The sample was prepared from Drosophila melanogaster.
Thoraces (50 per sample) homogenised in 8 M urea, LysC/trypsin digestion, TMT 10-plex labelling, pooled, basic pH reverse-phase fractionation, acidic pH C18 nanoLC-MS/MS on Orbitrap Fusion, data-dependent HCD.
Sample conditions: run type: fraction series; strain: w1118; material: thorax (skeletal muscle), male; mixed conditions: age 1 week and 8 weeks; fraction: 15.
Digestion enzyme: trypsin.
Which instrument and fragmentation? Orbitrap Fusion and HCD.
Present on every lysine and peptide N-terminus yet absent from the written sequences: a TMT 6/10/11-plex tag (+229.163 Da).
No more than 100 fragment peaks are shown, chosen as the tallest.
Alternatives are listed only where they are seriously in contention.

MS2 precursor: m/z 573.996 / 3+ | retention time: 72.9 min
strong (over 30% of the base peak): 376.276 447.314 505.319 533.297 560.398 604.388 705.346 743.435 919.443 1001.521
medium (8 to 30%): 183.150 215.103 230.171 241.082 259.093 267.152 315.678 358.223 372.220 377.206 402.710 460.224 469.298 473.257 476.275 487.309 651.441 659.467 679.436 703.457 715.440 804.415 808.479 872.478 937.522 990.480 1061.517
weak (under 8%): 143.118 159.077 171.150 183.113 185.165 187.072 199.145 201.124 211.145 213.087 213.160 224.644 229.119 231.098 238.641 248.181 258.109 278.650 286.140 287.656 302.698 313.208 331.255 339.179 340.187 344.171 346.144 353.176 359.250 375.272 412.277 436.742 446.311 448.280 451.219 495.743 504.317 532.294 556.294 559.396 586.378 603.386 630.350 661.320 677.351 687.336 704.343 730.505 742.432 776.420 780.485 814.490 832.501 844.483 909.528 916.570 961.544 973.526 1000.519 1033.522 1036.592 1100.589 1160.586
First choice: QDTMVDAAVLAK (confidence 0.99)
Elemental formula: C69[13C]8H132N16[15N]2O23S | Calculated mass: 1718.9643 Da | Bond coverage: 9 of 11 | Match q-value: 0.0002 | Neutral mass: 1718.966 Da
Fragment matches:
376.276 → y1
447.314 → y2
560.398 → y3
659.467 → y4
730.505 → y5
916.570 → y7
473.257 → b2
705.346 → b4
804.415 → b5
919.443 → b6
990.480 → b7
1061.517 → b8
1160.586 → b9
359.250 → y1-NH3
556.294 → b3-H2O
687.336 → b4-H2O
677.351 → a4
776.420 → a5
1033.522 → a8
159.077 → internal-DA-CO
185.165 → internal-VL-CO
187.072 → internal-DA
213.160 → internal-VL
215.103 → internal-VD
258.109 → internal-DAA
286.140 → internal-VDA
346.144 → internal-MVD
230.171 → cleaved tag